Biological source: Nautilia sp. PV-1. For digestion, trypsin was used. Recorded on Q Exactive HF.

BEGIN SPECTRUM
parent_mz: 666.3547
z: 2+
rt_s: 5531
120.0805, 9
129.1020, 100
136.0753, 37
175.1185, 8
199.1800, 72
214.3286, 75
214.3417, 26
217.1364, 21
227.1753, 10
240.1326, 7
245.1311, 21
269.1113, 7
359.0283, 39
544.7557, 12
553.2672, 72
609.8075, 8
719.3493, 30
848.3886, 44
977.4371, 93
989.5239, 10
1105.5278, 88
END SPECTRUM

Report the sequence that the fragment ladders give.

With m/z 666.3547 and charge 2+, the precursor has a neutral mass of 1330.695 Da.

y ions: C-terminus first, starting mass water plus a proton (19.018):
y1 175.1185: +156.1007 = R
y(n) 719.3493: +544.2308 = a stretch that the mass alone does not identify
y(n) 848.3886: +129.0393 = E
y(n) 977.4371: +129.0485 = E
y(n) 1105.5278: +128.0907 = K
Spacing between the final y ion and MH+: 226.17 = perhaps L/I + L/I

That gives [gap 226.17]KEE[gap 544.2308]R; these steps do not settle the rest.

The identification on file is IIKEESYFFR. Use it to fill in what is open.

Gap 226.17 -> II (226.168)
Gap 544.2308 -> SYFF (544.232)
Whole peptide: calculated 1330.692 Da, measured 1330.695.

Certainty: almost certain
Peak assignments: {"y_1": 175.1185, "y_5": 719.3493, "y_6": 848.3886, "y_7": 977.4371, "y_8": 1105.5278, "y_8(2+)": 553.2672, "y_9(2+)": 609.8075, "b_2": 227.1753, "y_8-NH3(2+)": 544.7557, "a_2": 199.1800, "F immonium": 120.0805, "Y immonium": 136.0753}